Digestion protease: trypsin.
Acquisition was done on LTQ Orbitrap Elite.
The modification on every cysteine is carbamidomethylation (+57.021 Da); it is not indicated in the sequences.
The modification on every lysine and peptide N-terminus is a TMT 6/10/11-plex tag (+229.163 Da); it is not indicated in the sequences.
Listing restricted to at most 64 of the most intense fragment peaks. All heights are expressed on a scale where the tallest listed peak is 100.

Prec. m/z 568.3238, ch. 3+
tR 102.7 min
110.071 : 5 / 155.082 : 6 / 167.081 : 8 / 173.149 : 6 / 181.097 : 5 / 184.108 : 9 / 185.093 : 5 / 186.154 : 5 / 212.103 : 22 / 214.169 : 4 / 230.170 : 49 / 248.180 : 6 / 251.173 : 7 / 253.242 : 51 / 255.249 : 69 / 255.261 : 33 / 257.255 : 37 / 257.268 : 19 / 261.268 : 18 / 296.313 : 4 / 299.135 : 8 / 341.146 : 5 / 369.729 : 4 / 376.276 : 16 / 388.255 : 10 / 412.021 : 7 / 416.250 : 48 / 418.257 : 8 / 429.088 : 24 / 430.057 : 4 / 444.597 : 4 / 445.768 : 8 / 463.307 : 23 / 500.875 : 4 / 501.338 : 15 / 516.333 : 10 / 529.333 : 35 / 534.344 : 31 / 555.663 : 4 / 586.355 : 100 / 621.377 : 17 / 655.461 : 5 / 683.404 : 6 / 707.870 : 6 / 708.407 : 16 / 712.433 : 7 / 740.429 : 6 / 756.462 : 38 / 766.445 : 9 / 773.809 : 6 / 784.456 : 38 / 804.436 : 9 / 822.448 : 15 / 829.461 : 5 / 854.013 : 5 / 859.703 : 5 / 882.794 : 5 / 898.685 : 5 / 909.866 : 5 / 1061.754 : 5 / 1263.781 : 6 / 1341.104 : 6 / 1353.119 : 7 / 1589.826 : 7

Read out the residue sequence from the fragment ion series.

Precursor m/z 568.3238, charge 3+, neutral mass 1701.950 Da.

y series, C-terminal residue first, counted from water plus a proton (19.018):
y1 376.276: +357.258 = K(+229.16)
y2 463.307: +87.031 = S
y3 534.344: +71.037 = A
y4 621.377: +87.033 = S
y5 708.407: +87.030 = S
y6 822.448: +114.041 = N
Subtracting the last y ion from MH+: 880.51 = a gap, left open

Starting from a proton (1.007), the b series reads from the N-terminus:
b1 416.250: +415.243 = W with the terminal +229.16
b2 529.333: +113.083 = L/I
b3 586.355: +57.022 = G
b4 683.404: +97.049 = P
b5 784.456: +101.052 = T

Joining the ladders at b 784.456 and y 822.448: 97.06 = P

Result: WLGPTPNSSASK, 1701.946 Da (calculated). Note that the steps do not separate L from I.

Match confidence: 0.99
Explained peaks: int GP 155.082, int PN-CO 184.108, int PN 212.103, tag ion 230.170, int PNS 299.135, y1 376.276, a1 388.255, b1 416.250, y2 463.307, a2 501.338, y3-H2O 516.333, b2 529.333, y3 534.344, b3 586.355, y4 621.377, b4 683.404, y5 708.407, a5 756.462, b5-H2O 766.445, b5 784.456, y6-H2O 804.436, y6 822.448